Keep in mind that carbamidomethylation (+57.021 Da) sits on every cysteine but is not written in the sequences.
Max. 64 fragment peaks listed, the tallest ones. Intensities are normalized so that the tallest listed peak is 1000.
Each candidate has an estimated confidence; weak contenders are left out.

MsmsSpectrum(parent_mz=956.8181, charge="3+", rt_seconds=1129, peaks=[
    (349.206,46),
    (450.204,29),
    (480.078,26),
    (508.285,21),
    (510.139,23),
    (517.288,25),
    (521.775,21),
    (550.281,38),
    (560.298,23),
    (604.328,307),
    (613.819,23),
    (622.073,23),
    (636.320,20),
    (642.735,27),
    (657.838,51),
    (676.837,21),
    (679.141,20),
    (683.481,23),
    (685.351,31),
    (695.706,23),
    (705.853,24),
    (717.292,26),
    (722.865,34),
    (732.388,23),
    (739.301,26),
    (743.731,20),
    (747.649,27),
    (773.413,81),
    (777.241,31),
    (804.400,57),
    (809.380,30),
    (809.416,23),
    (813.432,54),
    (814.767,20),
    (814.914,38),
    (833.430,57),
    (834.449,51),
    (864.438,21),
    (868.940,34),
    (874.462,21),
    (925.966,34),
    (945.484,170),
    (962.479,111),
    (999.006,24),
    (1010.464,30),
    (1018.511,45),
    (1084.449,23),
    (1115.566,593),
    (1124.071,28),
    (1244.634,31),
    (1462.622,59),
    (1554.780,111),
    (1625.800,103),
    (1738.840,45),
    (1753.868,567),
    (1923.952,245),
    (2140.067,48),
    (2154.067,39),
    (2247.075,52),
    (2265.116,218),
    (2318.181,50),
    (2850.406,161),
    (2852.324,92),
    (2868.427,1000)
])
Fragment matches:
- 349.206: y3 +TTK
- 604.328: y6 +PGT
- 732.388: y7 +Q
- 833.430: y8 +T
- 1018.511: y10 +GQ
- 1115.566: y11 +P
- 657.838: y13(2+) +AQ
- 1923.952: y19
- 962.479: y19(2+)
- 517.288: b4
- 773.413: b7 +AGQ
- 874.462: b8 +T
- 945.484: b9 +A
- 521.775: b10(2+) +P
- 685.351: b13(2+) +AQQ
- 1554.780: b15 +GQ
- 1625.800: b16 +A
- 1753.868: b17 +Q
- 925.966: b18(2+) +P
- 2265.116: b22
- 1738.840: y17-NH3
- 676.837: b13-NH3(2+)
- 804.400: b16-H2O(2+)
- 868.940: b17-NH3(2+)
- 2247.075: b22-H2O
- 1124.071: b22-H2O(2+)
- 2868.427: precursor
Ranking:
1. FRVNAGQTAPAQQGQAQPGQTQPGTTTK (secure)
Modified residues: none
Formula: C120H194N40O42
Calculated mass: 2867.4274 Da
Precursor mass error: +1.8 ppm
Source protein: Tat pathway signal sequence domain protein (CCNA_03909, A0A0H3ID02)
Location: 212-239
Protein's organism: Caulobacter vibrioides
Observed mass: 2867.432 Da

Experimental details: Species sampled: Caulobacter vibrioides NA1000. Sample conditions: strain: NA1000; medium: PYE. Cleaved with trypsin. Measured on timsTOF Pro.